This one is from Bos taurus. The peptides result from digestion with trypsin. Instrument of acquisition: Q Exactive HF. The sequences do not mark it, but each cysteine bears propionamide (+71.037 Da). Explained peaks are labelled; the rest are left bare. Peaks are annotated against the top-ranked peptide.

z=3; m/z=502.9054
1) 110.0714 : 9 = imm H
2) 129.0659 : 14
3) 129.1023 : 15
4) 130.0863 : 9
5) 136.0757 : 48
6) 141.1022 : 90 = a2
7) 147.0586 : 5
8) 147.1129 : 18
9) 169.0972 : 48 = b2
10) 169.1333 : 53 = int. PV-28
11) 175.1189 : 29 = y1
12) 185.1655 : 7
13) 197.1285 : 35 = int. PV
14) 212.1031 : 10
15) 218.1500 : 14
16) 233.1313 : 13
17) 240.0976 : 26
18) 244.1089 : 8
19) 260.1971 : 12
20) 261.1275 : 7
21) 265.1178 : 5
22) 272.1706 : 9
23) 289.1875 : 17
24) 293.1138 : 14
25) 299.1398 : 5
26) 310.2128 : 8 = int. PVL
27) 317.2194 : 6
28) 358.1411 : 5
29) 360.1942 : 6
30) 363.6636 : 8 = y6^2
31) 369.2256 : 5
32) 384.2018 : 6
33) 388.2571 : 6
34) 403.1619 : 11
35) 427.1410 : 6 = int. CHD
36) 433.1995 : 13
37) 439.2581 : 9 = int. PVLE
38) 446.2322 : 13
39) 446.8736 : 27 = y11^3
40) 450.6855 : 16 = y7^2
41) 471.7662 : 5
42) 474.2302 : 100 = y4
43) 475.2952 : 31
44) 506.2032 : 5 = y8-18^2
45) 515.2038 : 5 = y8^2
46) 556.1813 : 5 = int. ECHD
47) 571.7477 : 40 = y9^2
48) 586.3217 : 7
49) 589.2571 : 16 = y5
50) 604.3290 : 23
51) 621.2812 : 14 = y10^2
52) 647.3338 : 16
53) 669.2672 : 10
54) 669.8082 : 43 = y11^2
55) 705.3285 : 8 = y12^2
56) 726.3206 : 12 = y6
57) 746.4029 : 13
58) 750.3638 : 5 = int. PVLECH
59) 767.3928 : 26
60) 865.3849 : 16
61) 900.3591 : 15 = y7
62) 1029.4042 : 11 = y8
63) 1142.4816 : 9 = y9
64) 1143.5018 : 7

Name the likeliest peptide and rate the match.
PAPVLECHDPSDR
Reliability: high, 99%
Alternatives: none